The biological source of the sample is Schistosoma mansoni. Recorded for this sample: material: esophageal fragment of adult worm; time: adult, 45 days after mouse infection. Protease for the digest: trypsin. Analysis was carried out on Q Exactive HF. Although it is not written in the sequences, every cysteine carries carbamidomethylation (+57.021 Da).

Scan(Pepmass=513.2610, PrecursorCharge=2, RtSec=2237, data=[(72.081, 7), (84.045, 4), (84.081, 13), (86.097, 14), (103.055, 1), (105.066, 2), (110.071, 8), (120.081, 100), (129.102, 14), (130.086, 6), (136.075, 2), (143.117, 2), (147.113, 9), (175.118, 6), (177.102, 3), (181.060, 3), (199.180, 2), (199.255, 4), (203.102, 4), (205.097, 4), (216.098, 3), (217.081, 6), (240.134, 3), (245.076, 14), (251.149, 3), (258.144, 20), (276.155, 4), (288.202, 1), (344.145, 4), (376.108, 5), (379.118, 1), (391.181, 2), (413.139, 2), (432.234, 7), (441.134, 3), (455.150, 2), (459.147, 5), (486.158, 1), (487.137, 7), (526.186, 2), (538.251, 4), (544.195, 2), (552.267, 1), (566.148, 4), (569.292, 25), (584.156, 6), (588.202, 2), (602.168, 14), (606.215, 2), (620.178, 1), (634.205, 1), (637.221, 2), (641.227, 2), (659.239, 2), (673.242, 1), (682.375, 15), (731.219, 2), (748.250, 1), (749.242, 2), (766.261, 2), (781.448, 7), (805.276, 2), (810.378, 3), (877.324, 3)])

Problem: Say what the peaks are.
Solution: 175.118 -> y(1) +R, 432.234 -> y(3) +AW, 569.292 -> y(4) +H, 682.375 -> y(5) +I, 781.448 -> y(6) +V, 245.076 -> b(2) +DE, 344.145 -> b(3) +V, 552.267 -> y(4)-17, 217.081 -> a(2), 72.081 -> immonium V, 84.045 -> immonium E-18, 86.097 -> immonium L/I, 110.071 -> immonium H

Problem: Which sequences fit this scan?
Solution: DEVIHAWR
Estimated probability: 99%

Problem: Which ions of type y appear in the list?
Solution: y1, y3, y4, y5 and y6.

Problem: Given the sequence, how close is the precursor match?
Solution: Using the theoretical m/z of 513.2618, one obtains an error of -1.5 ppm.